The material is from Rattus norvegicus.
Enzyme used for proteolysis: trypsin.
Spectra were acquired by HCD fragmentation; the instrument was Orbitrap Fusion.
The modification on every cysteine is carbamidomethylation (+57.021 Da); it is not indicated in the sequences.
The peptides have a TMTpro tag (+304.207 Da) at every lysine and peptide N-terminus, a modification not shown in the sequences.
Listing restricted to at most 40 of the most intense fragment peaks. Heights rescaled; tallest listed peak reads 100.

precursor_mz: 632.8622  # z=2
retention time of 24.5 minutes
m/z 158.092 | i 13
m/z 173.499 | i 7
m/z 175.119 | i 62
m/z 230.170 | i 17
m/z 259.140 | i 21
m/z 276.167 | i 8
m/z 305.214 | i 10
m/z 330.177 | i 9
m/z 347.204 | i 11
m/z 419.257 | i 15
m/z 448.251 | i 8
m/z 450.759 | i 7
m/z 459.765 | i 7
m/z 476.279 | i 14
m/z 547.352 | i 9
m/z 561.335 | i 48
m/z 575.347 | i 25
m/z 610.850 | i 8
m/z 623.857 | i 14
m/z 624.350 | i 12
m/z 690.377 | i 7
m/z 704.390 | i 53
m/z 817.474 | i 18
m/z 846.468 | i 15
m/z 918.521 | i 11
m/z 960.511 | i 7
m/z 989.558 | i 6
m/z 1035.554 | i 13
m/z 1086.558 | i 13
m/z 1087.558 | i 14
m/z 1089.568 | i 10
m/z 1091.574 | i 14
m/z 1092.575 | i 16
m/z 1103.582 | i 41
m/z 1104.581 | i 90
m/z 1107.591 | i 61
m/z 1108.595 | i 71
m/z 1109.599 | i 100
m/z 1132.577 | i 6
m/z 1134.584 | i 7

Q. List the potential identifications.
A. NGVELTATR, probability 0.99

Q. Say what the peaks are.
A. 175.119 y1 +R | 276.167 y2 +T | 347.204 y3 +A | 448.251 y4 +T | 561.335 y5 +L | 690.377 y6 +E | 846.468 y8 +GV | 419.257 b1 +N | 476.279 b2 +G | 575.347 b3 +V | 704.390 b4 +E | 817.474 b5 +L | 918.521 b6 +T | 989.558 b7 +A | 158.092 y1-NH3 | 259.140 y2-NH3 | 330.177 y3-NH3 | 547.352 a3 | 623.857 prec-H2O^2 | 624.350 prec-NH3^2 | 305.214 whole tag

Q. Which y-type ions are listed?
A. y1, y2, y3, y4, y5, y6 and y8.